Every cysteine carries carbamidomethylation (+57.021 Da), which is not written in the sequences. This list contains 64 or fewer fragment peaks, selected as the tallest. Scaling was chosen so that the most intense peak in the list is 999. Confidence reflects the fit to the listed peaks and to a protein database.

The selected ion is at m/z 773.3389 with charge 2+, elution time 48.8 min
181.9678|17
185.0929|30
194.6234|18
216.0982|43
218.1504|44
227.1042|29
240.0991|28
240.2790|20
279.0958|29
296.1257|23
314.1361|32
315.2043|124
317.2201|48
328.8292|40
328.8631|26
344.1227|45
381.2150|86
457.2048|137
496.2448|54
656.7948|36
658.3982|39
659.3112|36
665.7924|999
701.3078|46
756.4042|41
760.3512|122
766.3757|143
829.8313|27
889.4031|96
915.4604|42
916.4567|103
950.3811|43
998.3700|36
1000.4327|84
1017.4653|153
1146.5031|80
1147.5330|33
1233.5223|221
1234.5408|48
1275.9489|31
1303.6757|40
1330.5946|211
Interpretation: SGAPSEQQ[+0.9840]TYDYAK, probability 0.98
Mods: deamidation on Q8 | Formula: C66H96N16O27 | Calculated monoisotopic mass: 1544.6631 Da | Matched intensity: 67% | Bonds covered: 11 of 13 | Stretches of unproven order: S1-G2, A13-K14
What each peak is:
- PS internal, 185.0929
- b3, 216.0982
- y2, 218.1504
- PSE-H2O internal, 296.1257
- PSE internal, 314.1361
- y3, 381.2150
- y4, 496.2448
- y11-H2O++, 656.7948
- y5, 659.3112
- y11++, 665.7924
- y12++, 701.3078
- y6, 760.3512
- y7, 889.4031
- y8-NH3, 1000.4327
- y8, 1017.4653
- y9, 1146.5031
- y10, 1233.5223
- y11, 1330.5946

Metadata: The biological source of the sample is Homo sapiens. Sample conditions: run type: fraction series; material: cell lysate tryptic digest; method: 2D SCX-RP UHPLC-MS/MS, long gradients; fraction: SCX 10 mM salt step. The fragments were produced by HCD.